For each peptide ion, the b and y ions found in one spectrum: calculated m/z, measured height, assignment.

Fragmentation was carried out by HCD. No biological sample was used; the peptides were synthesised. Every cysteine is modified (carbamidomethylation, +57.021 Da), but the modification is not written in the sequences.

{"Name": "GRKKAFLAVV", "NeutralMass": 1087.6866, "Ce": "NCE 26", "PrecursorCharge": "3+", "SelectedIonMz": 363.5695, "masses": [118.086, 214.130, 217.155, 342.225, 344.716, 401.258, 436.777, 470.320, 486.311, 541.357, 688.425, 801.509, 872.547], "heights": [46, 1, 3, 1, 4, 18, 100, 1, 54, 4, 8, 15, 6], "ann": ["y1", "b2", "y2", "b3", "b6 2+", "b7 2+", "b8 2+", "b4", "b9 2+", "b5", "b6", "b7", "b8"]}

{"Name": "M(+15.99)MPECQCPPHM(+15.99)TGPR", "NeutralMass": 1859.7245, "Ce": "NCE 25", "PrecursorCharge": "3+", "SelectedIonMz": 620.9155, "masses": [279.083, 376.136, 454.724, 505.179, 534.739, 577.276, 598.769, 678.784, 743.305, 791.832, 857.352, 908.441], "heights": [16, 1, 5, 1, 2, 1, 1, 7, 4, 100, 3, 6], "ann": ["b2", "b3", "y8 2+", "b4", "y9 2+", "y5", "y10 2+", "y11 2+", "y12 2+", "y13 2+", "y14 2+", "y8"]}

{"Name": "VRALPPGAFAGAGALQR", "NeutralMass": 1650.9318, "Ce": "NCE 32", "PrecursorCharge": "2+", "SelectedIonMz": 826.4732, "masses": [175.119, 256.177, 327.214, 440.298, 583.327, 606.828, 672.379, 961.521, 1115.596, 1212.648, 1396.770], "heights": [42, 15, 10, 42, 9, 100, 11, 11, 13, 77, 13], "ann": ["y1", "b2", "b3", "b4", "b13 2+", "y13 2+", "y7", "y10", "y12", "y13", "y15"]}

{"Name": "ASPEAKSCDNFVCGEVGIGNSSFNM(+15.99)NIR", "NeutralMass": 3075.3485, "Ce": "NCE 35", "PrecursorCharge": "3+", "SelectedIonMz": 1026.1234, "masses": [159.076, 175.119, 288.203, 385.172, 402.246, 456.209, 530.722, 549.281, 584.304, 604.256, 663.317, 663.324, 671.336, 733.806, 762.316, 810.393, 826.838, 831.367, 897.425, 946.393, 984.457, 1060.436, 1098.500, 1155.521, 1207.505, 1207.523, 1268.605, 1306.573, 1325.627, 1424.695, 1466.604, 1610.759], "heights": [16, 31, 12, 14, 18, 13, 6, 13, 8, 18, 34, 34, 8, 10, 4, 25, 5, 4, 36, 11, 29, 17, 26, 100, 22, 22, 14, 24, 65, 13, 5, 5], "ann": ["b2", "y1", "y2", "b4", "y3", "b5", "b10 2+", "y4", "b6", "b11 2+", "y12 2+", "y5", "b7", "b13 2+", "b14 2+", "y6", "b15 2+", "b8", "y7", "b9", "y8", "b10", "y9", "y10", "b11", "b23 2+", "y11", "b12", "y12", "y13", "b13", "y15"]}

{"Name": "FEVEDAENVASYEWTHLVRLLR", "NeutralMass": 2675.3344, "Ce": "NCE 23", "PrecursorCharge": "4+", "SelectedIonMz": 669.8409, "masses": [175.119, 277.118, 376.187, 495.949, 505.229, 524.960, 548.639, 597.367, 661.888, 662.690, 686.369, 691.293, 724.711, 743.420, 767.726, 786.936, 800.748, 820.336, 822.454, 843.763, 871.989, 929.010, 934.379, 993.531, 1029.050, 1033.447, 1086.563], "heights": [5, 86, 14, 3, 5, 4, 7, 8, 12, 7, 7, 5, 16, 16, 39, 45, 100, 5, 83, 3, 8, 15, 15, 6, 6, 3, 15], "ann": ["y1", "b2", "b3", "y11 3+", "b4", "y12 3+", "y13 3+", "y9 2+", "y10 2+", "y16 3+", "y17 3+", "b6", "y18 3+", "y11 2+", "y19 3+", "y12 2+", "y20 3+", "b7", "y13 2+", "y21 3+", "y14 2+", "y15 2+", "b8", "y16 2+", "y17 2+", "b9", "y18 2+"]}

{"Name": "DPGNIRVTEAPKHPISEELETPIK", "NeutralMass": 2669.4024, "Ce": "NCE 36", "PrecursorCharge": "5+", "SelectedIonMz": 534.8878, "masses": [147.113, 179.128, 213.087, 229.652, 260.197, 270.108, 327.172, 350.716, 357.250, 376.706, 384.151, 427.230, 458.297, 491.751, 507.615, 539.966, 542.630, 571.641, 587.340, 614.655, 628.343, 657.669, 673.365, 700.424, 708.373, 813.442, 829.467, 982.495, 986.000, 1045.541, 1053.532], "heights": [84, 17, 27, 8, 27, 7, 5, 7, 100, 4, 5, 9, 67, 8, 4, 2, 2, 5, 46, 7, 2, 13, 3, 19, 7, 8, 7, 3, 8, 4, 3], "ann": ["y1", "y3 2+", "b2", "y4 2+", "y2", "b3", "b6 2+", "y6 2+", "y3", "b7 2+", "b4", "b8 2+", "y4", "b9 2+", "y13 3+", "y14 3+", "b15 3+", "b16 3+", "y5", "b17 3+", "y11 2+", "b18 3+", "y18 3+", "y6", "b13 2+", "b15 2+", "y7", "b9", "b18 2+", "y9", "b10"]}